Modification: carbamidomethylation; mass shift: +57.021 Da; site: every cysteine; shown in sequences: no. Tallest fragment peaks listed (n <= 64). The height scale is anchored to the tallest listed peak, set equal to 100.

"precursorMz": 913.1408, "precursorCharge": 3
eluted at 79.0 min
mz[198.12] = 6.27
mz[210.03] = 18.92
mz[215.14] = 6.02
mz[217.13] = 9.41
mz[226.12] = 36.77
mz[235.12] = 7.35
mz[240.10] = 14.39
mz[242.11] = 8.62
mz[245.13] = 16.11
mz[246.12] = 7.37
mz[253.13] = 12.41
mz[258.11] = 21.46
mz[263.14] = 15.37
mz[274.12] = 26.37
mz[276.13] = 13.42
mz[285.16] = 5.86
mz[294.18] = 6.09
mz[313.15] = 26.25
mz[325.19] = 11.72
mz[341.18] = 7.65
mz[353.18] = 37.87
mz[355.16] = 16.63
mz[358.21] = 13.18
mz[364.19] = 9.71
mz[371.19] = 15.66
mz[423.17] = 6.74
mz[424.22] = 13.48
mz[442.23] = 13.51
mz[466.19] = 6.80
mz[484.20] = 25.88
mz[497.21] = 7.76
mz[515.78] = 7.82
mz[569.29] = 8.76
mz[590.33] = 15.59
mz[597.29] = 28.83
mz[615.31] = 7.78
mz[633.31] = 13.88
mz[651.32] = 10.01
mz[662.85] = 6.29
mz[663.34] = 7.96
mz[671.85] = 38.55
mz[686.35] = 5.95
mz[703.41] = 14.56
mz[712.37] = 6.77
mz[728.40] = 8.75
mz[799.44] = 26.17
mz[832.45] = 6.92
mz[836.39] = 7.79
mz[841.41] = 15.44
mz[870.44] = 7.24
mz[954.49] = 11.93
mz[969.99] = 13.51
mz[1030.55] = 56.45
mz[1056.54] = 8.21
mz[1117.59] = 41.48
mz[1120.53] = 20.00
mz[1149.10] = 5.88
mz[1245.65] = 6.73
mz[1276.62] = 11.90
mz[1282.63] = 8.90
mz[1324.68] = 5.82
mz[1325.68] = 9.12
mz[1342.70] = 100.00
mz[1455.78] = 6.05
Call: EQLAPFLPAGEELPQSPTELSNTLR
Reliability: 0.99
PTMs: none; Formula: C121H193N31O41; Precursor mass error: +1.3 ppm; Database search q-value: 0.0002; Protein: Adhesion regulating molecule 1 (PLOB_00001337, A0ABN8Q341); Residues: 298-322; Protein's organism: Porites lobata; Neutral mass: 2736.401 Da; Order taken from the database: E1-Q2, P5-F6, P8-E12, P17-T18, S21-R25
Assigned peaks:
mz[198.12] = 6.27 <int PQ-CO>
mz[210.03] = 18.92 <none>
mz[215.14] = 6.02 <int TL>
mz[217.13] = 9.41 <int PF-CO>
mz[226.12] = 36.77 <int PQ>
mz[235.12] = 7.35 <none>
mz[240.10] = 14.39 <b_2-H2O>
mz[242.11] = 8.62 <none>
mz[245.13] = 16.11 <int PF>
mz[246.12] = 7.37 <none>
mz[253.13] = 12.41 <none>
mz[258.11] = 21.46 <b_2>
mz[263.14] = 15.37 <none>
mz[274.12] = 26.37 <none>
mz[276.13] = 13.42 <none>
mz[285.16] = 5.86 <none>
mz[294.18] = 6.09 <none>
mz[313.15] = 26.25 <int PQS>
mz[325.19] = 11.72 <none>
mz[341.18] = 7.65 <none>
mz[353.18] = 37.87 <b_3-H2O>
mz[355.16] = 16.63 <int PAGE>
mz[358.21] = 13.18 <int PFL>
mz[364.19] = 9.71 <none>
mz[371.19] = 15.66 <b_3>
mz[423.17] = 6.74 <none>
mz[424.22] = 13.48 <b_4-H2O>
mz[442.23] = 13.51 <b_4>
mz[466.19] = 6.80 <none>
mz[484.20] = 25.88 <int PAGEE>
mz[497.21] = 7.76 <none>
mz[515.78] = 7.82 <y_9++>
mz[569.29] = 8.76 <none>
mz[590.33] = 15.59 <y_5>
mz[597.29] = 28.83 <int PAGEEL>
mz[615.31] = 7.78 <none>
mz[633.31] = 13.88 <none>
mz[651.32] = 10.01 <none>
mz[662.85] = 6.29 <y_12-H2O++>
mz[663.34] = 7.96 <y_12-NH3++>
mz[671.85] = 38.55 <y_12++>
mz[686.35] = 5.95 <b_6>
mz[703.41] = 14.56 <y_6>
mz[712.37] = 6.77 <none>
mz[728.40] = 8.75 <y_13++>
mz[799.44] = 26.17 <b_7>
mz[832.45] = 6.92 <y_7>
mz[836.39] = 7.79 <none>
mz[841.41] = 15.44 <none>
mz[870.44] = 7.24 <none>
mz[954.49] = 11.93 <none>
mz[969.99] = 13.51 <y_18++>
mz[1030.55] = 56.45 <y_9>
mz[1056.54] = 8.21 <none>
mz[1117.59] = 41.48 <y_10>
mz[1120.53] = 20.00 <none>
mz[1149.10] = 5.88 <none>
mz[1245.65] = 6.73 <y_11>
mz[1276.62] = 11.90 <none>
mz[1282.63] = 8.90 <b_12>
mz[1324.68] = 5.82 <y_12-H2O>
mz[1325.68] = 9.12 <y_12-NH3>
mz[1342.70] = 100.00 <y_12>
mz[1455.78] = 6.05 <y_13>

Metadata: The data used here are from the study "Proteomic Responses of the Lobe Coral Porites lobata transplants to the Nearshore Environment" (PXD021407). The sample comes from Porites lobata. Reciprocal transplant experiment with lobe coral colonies from a polluted nearshore site and a less polluted offshore site, testing whether the populations are locally adapted. Fragments of three colonies per population were back- or cross-transplanted for 30 days (4 origin-by-site treatments) and the coral host proteome was compared. The sample: material: coral fragment; extract: host S9 post-mitochondrial protein fraction, tryptic digest. Protein cleavage by trypsin. Setup: Q Exactive, HCD.